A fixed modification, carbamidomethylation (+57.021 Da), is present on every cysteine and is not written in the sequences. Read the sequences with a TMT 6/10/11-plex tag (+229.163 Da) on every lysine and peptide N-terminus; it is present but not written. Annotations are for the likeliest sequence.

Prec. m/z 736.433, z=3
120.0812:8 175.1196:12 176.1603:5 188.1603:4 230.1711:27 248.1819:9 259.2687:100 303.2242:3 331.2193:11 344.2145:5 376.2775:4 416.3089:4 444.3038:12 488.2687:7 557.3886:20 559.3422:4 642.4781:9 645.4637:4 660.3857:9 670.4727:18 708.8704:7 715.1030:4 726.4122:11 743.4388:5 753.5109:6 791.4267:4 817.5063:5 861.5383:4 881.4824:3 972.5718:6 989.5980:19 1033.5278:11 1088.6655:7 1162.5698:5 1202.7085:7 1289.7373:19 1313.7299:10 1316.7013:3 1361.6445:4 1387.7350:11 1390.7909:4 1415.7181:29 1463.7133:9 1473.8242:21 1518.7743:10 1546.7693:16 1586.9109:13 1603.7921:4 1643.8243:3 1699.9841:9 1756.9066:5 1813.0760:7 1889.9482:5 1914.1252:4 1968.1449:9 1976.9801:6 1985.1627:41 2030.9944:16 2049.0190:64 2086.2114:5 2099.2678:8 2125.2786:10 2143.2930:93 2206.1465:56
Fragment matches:
- 175.1196: y1
- 645.4637: y3
- 861.5383: y5
- 989.5980: y7
- 1088.6655: y8
- 1202.7085: y9
- 1289.7373: y10
- 1390.7909: y11
- 331.2193: b1
- 444.3038: b2
- 557.3886: b3
- 670.4727: b4
- 817.5063: b5
- 972.5718: y7-NH3
- 1473.8242: y12-CH4SO
- 1586.9109: y13-CH4SO
- 1813.0760: y15-CH4SO
- 753.5109: b5-CH4SO
- 303.2242: a1
- 416.3089: a2
- 642.4781: a4
- 715.1030: precursor-CH4SO 3+
- 230.1711: cleaved tag
Candidate: TILIM[Oxidation]TSNVGASELKR 99%
Elemental formula: C90[13C]8H173N23[15N]2O29S
Theoretical neutral mass: 2206.2761 Da
Bonds covered: 12 of 15
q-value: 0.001
Source protein: Negative regulator of genetic competence ClpC/MecB (clpC, P37571)
Location: 652-667
Precursor neutral mass: 2206.277 Da
Order not shown by the fragments: G10-A11, S12-E13, L14-K15

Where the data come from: In terms of species, the sample is from Bacillus subtilis PY79. The sample: strain: PY79; material: mature spores; extract: high pH reversed-phase peptide fraction; fraction: 7. Proteins were proteolysed with trypsin. Spectra from Orbitrap Fusion.